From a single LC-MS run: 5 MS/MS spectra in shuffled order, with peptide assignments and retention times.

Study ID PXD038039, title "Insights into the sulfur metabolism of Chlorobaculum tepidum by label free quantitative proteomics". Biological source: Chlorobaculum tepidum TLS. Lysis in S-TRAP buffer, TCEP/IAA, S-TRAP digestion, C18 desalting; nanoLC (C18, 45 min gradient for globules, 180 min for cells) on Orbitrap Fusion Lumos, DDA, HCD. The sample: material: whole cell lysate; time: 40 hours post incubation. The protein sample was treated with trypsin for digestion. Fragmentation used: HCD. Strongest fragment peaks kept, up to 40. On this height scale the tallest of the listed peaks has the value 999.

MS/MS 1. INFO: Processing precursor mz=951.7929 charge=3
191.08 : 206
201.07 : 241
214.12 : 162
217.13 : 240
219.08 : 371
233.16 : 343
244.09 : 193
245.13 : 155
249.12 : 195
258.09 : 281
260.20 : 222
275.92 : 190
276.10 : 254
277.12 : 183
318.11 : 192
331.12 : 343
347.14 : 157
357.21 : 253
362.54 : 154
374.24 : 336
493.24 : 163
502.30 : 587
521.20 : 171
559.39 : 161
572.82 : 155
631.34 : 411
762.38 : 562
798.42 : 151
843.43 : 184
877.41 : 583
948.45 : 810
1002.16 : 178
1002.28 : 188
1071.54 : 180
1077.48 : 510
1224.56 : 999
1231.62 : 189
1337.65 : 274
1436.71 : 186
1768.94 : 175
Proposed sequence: MSGADLEQASLKDAVLFEADMEGANLK
Estimated confidence: very high
Identified fragments:
- a2, 191.08
- b2-H2O, 201.07
- b2, 219.08
- internal GAD, 244.09
- internal FE-CO, 249.12
- b3-H2O, 258.09
- y2, 260.20
- b3, 276.10
- internal FE, 277.12
- internal ADM, 318.11
- internal SGAD, 331.12
- b4, 347.14
- y3-NH3, 357.21
- y3, 374.24
- y5, 502.30
- y6, 631.34
- y7, 762.38
- y8, 877.41
- y9, 948.45
- y10, 1077.48
- y11, 1224.56
- y12, 1337.65
- y13, 1436.71
Retention time: 170.9 min

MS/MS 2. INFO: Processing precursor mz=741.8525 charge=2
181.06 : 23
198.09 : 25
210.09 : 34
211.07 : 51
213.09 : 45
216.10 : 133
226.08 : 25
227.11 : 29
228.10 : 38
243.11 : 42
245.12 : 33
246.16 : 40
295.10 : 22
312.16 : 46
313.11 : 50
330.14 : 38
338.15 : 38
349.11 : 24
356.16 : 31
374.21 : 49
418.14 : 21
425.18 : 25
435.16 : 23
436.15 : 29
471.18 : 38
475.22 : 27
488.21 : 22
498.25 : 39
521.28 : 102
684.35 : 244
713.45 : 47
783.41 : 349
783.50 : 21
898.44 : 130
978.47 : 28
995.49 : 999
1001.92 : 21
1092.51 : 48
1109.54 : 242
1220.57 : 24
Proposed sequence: GTSQNPDVYFQAR
Estimated confidence: very high
Identified fragments:
- internal SQ-H2O, 198.09
- internal PD, 213.09
- internal SQ, 216.10
- b3-H2O, 228.10
- internal QN, 243.11
- y2, 246.16
- internal PDV, 312.16
- internal SQN, 330.14
- b4-H2O, 356.16
- y3, 374.21
- b5-NH3, 471.18
- internal PDVY, 475.22
- b5, 488.21
- y8^2+, 498.25
- y4, 521.28
- y5, 684.35
- y6, 783.41
- y7, 898.44
- y8-NH3, 978.47
- y8, 995.49
- y9-NH3, 1092.51
- y9, 1109.54
- y10-NH3, 1220.57
Retention time: 81.4 min

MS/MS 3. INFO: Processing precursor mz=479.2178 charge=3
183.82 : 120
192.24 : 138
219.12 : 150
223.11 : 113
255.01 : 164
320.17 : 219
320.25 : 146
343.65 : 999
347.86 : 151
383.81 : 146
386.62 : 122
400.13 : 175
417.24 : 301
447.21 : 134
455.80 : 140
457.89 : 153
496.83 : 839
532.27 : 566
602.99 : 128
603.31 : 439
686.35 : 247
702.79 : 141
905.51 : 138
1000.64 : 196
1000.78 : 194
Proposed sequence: YRHNDM[Oxidation]ADLER
Estimated confidence: very high
Identified fragments:
- b2, 320.17
- b5^2+, 343.65
- y3, 417.24
- precursor-CH4SO^3+, 457.89
- y4, 532.27
- y5, 603.31
- y6-CH4SO, 686.35
Retention time: 41.4 min

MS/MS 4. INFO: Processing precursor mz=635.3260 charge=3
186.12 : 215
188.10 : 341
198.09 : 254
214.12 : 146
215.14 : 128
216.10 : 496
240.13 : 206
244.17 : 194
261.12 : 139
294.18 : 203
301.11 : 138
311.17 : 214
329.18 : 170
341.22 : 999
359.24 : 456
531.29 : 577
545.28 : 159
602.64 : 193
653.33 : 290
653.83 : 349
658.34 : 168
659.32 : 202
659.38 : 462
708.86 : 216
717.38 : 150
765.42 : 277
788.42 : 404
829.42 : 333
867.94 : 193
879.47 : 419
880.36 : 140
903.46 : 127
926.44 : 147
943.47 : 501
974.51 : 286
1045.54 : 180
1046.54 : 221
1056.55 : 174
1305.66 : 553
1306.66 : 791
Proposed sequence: VANGEKPYAWEKGDIAR
Estimated confidence: very high
Identified fragments:
- internal NGE, 301.11
- y3, 359.24
- y5, 531.29
- y11^2+, 653.33
- y11^2+ 13C, 653.83
- y6, 659.38
- y12-NH3^2+, 708.86
- y12^2+, 717.38
- y7, 788.42
- y8, 974.51
- y9, 1045.54
- y9 13C, 1046.54
- y11, 1305.66
- y11 13C, 1306.66
Probable co-eluting peptide: NTINGLNGM[Oxidation]PPK/2 at m/z 636.32, with b2 216.10, y2 244.17, b3 329.18, y3 341.22, y5 545.28, y6 659.32, y8 829.42, y9 943.47, y10 1056.55
Retention time: 75.2 min

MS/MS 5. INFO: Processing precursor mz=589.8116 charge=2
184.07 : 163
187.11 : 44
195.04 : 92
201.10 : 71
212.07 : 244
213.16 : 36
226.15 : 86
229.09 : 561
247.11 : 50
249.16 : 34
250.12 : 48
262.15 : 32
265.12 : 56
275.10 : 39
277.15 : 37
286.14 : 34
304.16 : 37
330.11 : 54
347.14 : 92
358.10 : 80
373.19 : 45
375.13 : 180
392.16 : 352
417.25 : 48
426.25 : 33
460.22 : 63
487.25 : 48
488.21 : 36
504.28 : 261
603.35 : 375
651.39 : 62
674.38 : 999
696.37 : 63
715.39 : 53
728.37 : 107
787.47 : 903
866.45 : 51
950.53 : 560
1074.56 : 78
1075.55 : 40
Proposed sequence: NNYLAVSLER
Estimated confidence: very high
Identified fragments:
- internal VS, 187.11
- a2, 201.10
- b2-NH3, 212.07
- b2, 229.09
- internal YL-CO, 249.16
- internal YL, 277.15
- y2, 304.16
- b3-NH3, 375.13
- b3, 392.16
- y3, 417.25
- y4-NH3, 487.25
- b4-NH3, 488.21
- y4, 504.28
- y5, 603.35
- y6, 674.38
- y7, 787.47
- y8, 950.53
Retention time: 100.8 min